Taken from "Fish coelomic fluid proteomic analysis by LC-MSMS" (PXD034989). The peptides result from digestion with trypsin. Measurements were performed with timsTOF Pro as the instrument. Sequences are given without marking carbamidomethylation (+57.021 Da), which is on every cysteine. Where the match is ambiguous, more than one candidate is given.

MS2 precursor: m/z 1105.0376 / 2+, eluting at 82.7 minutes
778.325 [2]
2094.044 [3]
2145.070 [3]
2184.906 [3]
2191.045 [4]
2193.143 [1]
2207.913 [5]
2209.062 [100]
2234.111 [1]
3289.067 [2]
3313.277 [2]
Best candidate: DSLSTDTLQM(+15.99)VEAHIEYLK (60%); or something else (40%)
Neutral mass: 2208.061 Da
Peak identities:
2094.044	y18
2209.062	precursor